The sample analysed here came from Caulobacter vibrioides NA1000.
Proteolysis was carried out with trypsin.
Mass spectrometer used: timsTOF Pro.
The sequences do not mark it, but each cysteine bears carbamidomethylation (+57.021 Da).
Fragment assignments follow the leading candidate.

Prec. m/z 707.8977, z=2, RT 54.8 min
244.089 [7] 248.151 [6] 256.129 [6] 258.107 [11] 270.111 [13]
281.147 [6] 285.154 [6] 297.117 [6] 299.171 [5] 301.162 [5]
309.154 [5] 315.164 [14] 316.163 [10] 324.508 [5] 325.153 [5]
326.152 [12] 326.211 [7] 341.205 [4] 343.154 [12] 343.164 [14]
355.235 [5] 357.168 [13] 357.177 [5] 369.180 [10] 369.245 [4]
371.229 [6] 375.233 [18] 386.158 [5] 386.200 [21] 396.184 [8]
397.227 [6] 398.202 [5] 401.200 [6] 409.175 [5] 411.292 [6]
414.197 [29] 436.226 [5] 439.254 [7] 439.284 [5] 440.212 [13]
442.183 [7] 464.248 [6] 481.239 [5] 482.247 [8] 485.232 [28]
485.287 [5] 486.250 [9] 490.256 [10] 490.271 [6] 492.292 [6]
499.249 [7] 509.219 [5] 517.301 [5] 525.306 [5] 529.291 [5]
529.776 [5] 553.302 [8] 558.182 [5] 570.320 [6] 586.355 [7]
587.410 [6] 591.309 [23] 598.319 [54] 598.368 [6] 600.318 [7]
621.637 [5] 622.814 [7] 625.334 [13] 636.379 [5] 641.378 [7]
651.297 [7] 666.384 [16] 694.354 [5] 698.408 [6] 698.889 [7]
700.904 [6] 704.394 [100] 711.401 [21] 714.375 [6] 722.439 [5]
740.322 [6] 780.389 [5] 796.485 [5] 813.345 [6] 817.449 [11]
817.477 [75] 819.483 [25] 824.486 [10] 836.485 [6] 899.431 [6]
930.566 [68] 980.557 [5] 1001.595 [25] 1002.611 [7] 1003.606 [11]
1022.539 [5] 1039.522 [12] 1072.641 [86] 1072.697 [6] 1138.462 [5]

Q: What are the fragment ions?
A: 375.233 is y3 | 490.256 is y4 | 591.309 is y5 | 704.394 is y6 | 817.477 is y7 | 930.566 is y8 | 1001.595 is y9 | 1072.641 is y10 | 586.355 is y11²⁺ | 244.089 is b3 | 343.164 is b4 | 414.197 is b5 | 485.232 is b6 | 598.319 is b7 | 711.401 is b8 | 824.486 is b9 | 492.292 is y9-H2O²⁺ | 641.378 is y13-H2O²⁺ | 325.153 is b4-H2O | 396.184 is b5-H2O | 1022.539 is b11-H2O | 315.164 is a4 | 386.200 is a5 | 570.320 is a7 | 698.889 is precursor-H2O²⁺ | 299.171 is AGVA internal | 355.235 is VAAL internal

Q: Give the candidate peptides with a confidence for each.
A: DAGVAALIITDISR
Confidence in the match: high, 99%
Lower-ranked matches: -

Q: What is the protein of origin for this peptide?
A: 1-(5-phosphoribosyl)-5-[(5-phosphoribosylamino)methylideneamino] imidazole-4-carboxamide isomerase (hisA, Q9A230), residues 157 to 170.